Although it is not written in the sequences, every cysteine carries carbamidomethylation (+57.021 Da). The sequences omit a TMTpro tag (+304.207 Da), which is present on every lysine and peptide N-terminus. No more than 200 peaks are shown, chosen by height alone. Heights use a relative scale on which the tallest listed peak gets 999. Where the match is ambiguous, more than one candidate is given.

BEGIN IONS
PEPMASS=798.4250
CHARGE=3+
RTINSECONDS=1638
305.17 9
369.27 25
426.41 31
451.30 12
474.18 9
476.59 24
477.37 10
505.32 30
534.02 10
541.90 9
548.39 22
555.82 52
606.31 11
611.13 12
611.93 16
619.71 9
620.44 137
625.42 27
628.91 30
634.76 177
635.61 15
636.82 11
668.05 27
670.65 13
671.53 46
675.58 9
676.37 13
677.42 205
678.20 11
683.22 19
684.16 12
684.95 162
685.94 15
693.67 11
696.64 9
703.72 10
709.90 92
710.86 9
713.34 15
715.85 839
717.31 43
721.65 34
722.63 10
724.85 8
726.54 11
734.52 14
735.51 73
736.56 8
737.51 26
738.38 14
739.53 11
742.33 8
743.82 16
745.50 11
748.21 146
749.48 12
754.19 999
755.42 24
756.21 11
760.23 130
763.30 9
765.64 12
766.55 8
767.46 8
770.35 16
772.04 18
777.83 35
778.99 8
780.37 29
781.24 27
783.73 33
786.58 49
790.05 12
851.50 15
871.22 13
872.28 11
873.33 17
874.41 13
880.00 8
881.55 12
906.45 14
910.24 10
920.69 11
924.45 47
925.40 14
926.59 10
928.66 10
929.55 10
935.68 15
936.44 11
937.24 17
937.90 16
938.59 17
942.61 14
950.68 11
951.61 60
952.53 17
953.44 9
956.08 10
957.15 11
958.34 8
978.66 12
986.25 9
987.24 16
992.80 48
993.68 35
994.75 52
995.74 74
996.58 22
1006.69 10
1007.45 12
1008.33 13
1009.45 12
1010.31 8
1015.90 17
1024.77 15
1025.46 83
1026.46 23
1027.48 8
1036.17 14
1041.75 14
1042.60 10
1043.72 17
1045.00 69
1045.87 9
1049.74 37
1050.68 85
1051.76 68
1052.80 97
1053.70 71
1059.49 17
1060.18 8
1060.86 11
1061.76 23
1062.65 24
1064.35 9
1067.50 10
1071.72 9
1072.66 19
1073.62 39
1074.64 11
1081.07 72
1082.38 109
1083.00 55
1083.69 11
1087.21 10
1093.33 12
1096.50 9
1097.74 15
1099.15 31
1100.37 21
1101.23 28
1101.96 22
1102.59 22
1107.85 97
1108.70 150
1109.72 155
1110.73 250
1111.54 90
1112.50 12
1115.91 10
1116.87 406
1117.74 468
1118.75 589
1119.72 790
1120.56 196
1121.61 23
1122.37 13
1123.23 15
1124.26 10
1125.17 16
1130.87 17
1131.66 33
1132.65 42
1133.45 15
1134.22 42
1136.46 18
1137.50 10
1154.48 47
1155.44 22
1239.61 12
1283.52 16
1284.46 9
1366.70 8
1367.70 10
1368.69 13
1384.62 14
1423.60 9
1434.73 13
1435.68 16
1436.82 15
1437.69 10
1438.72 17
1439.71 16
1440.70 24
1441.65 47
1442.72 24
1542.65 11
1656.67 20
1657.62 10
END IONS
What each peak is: 924.45 -> y5; 1025.46 -> y6 +T; 1154.48 -> y7 +E; 1441.65 -> y10 +GTE; 1656.67 -> y12 +NT; 737.51 -> b1 +K; 369.27 -> b1(2+); 426.41 -> b2(2+) +N; 1110.73 -> b5 +TGT; 555.82 -> b5(2+); 620.44 -> b6(2+) +E; 684.95 -> b7(2+) +E; 735.51 -> b8(2+) +T; 951.61 -> b9(2+) +K; 634.76 -> b9(3+); 677.42 -> b10(3+) +Q; 715.85 -> b11(3+) +D; 754.19 -> b12(3+) +D; 748.21 -> b12-H2O(3+); 738.38 -> b1 iso1; 925.40 -> y5 iso1; 1026.46 -> y6 iso1; 1111.54 -> b5 iso1; 1155.44 -> y7 iso1; 1442.72 -> y10 iso1; 1657.62 -> y12 iso1
Leading candidate: KNTGTEETKQDDD (strong)
Calculated mass: 2392.2539 Da
Precursor error: -0.3 ppm
Intensity explained: 37%
Cleavages seen: 11 of 12
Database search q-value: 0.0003
Protein match: Guanylate cyclase soluble subunit beta-1 (GUCY1B1, Q02153)
Protein's organism: Homo sapiens
Measured neutral mass: 2392.253 Da

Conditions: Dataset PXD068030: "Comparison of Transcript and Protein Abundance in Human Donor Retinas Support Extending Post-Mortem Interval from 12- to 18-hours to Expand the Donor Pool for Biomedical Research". Species: Homo sapiens. Recorded for this sample: material: retina (macular punch inferior to fovea); mixed in multiplex: post-mortem interval 12 h and 18 h, 7 donors; fraction: high pH fraction 23% acetonitrile. Protein cleavage by trypsin. The instrument was Orbitrap Eclipse, and the fragmentation method was CID. Fragment tolerance: 0.5 m/z.